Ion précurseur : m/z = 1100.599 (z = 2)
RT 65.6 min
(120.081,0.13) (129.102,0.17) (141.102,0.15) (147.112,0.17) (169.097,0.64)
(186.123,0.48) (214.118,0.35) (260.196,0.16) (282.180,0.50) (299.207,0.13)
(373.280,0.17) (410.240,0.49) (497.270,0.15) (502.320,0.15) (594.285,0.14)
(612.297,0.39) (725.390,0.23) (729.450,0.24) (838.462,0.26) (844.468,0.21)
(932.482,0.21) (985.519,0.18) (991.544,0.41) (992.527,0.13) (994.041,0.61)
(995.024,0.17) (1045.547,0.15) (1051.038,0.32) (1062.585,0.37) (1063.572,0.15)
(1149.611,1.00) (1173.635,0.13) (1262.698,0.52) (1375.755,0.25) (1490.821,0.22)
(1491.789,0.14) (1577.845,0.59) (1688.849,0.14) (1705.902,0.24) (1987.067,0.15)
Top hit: NVPALQSDLLSAFDNLELLK (99%)
Formula: C99H162N24O32
Backbone bonds with an ion: 14 of 19
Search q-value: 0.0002
Precursor neutral mass: 2199.183 Da
Order not fixed by the main ion series: N1-V2, P3-L5, D8-L9, N15-L16
Matched peaks: {"y10": 1149.61, "internal PA": 169.10, "y18^2+": 994.04, "y14": 1577.85, "y11": 1262.70, "internal PAL": 282.18, "internal PALQ": 410.24, "a2": 186.12, "y8": 991.54, "internal PALQSD": 612.30, "y9": 1062.59, "b2": 214.12, "y15": 1705.90, "y6": 729.45, "y13": 1490.82, "y7": 844.47, "y18-NH3^2+": 985.52, "y3": 373.28, "y1": 147.11, "y1-H2O": 129.10, "y2": 260.20, "internal PA-CO": 141.10, "y18": 1987.07, "internal PALQS": 497.27, "y9-NH3": 1045.55, "y4": 502.32, "imm. F": 120.08}

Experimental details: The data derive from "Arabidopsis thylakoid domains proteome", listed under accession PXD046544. Species sampled: Arabidopsis thaliana. Conditions of this sample: strain: Col-0; genotype: wild type; material: thylakoid stroma lamellae fraction. Peptides were generated by digestion with trypsin. Acquired on Q Exactive with HCD.